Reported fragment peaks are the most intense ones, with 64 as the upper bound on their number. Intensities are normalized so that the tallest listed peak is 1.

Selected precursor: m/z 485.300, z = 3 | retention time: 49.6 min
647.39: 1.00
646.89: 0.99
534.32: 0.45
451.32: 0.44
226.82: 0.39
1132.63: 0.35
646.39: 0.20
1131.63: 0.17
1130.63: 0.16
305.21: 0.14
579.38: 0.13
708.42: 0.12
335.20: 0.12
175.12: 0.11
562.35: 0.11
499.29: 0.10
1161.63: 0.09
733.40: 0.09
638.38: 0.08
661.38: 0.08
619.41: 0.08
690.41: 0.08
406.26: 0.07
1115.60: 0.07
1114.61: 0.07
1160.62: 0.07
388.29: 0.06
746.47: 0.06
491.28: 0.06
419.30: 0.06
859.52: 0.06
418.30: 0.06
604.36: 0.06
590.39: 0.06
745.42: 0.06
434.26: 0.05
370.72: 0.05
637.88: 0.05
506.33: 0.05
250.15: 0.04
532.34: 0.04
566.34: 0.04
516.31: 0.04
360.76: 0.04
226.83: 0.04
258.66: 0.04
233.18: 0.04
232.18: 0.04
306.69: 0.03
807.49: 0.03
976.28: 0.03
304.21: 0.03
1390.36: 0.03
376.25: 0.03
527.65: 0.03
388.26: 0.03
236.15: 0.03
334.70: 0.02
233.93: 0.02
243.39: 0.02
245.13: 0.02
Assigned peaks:
mz,ion
305.21,whole tag
406.26,b1
451.32,y1
506.33,a2
516.31,b2-H2O
534.32,b2
562.35,y2-NH3
579.38,y2
619.41,a3
690.41,y3-H2O
708.42,y3
746.47,b4
807.49,y4
ID: (tmtpro)-TQLVEQK(tmtpro)
P(correct): 99%
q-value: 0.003; Order not fixed by the main ion series: none

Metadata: Proteins were subjected to digestion with trypsin. Spectrometer: Orbitrap Fusion Lumos.